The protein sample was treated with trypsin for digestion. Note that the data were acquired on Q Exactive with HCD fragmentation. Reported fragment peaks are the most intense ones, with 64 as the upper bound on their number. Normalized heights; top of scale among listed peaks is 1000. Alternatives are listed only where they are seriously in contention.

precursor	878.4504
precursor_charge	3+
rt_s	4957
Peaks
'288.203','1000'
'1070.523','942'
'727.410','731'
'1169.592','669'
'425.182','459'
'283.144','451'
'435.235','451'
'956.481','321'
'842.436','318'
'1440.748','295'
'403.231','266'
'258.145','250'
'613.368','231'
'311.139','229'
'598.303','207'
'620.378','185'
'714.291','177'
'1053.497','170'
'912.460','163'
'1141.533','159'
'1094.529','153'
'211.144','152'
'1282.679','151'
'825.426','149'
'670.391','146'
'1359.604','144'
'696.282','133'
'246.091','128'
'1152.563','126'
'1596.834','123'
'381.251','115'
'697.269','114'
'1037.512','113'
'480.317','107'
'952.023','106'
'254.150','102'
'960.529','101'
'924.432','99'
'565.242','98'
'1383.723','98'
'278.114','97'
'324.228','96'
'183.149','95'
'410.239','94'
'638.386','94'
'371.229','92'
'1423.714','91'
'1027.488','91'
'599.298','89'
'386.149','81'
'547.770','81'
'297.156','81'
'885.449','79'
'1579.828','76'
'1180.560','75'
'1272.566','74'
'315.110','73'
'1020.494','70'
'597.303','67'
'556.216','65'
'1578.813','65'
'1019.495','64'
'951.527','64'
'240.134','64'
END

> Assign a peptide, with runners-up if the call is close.
#1 FYNMSAPLIGVGTLVNNDGGPLDLR: almost certain, 99%

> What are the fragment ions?
y2 at 288.20, y3 at 403.23, y5 at 613.37, y6 at 670.39, y7 at 727.41, y8 at 842.44, y9 at 956.48, y10 at 1070.52, y11 at 1169.59, y12 at 1282.68, y13 at 1383.72, y14 at 1440.75, y16 at 1596.83, y19++ at 960.53, b2 at 311.14, b3 at 425.18, b6 at 714.29, b8 at 924.43, b9 at 1037.51, b10 at 1094.53, y10-NH3 at 1053.50, y11-NH3 at 1152.56, y14-NH3 at 1423.71, y16-H2O at 1578.81, y19-H2O++ at 951.53, y19-NH3++ at 952.02, b6-H2O at 696.28, b6-NH3 at 697.27, b9-H2O at 1019.50, b9-NH3 at 1020.49, a2 at 283.14, PL-CO internal at 183.15, PL internal at 211.14, VGT-H2O internal at 240.13, NM internal at 246.09, VGT internal at 258.15, YN internal at 278.11, PLI internal at 324.23, VGTL internal at 371.23, PLIG internal at 381.25, PLIGV internal at 480.32, y16-H2O iso1 at 1579.83

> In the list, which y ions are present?
y2, y3, y5, y6, y7, y8, y9, y10, y11, y12, y13, y14, y16 and y19.

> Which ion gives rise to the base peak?
Peak at m/z 288.203, assigned y2: the last 2 residues (LR), charge 1+.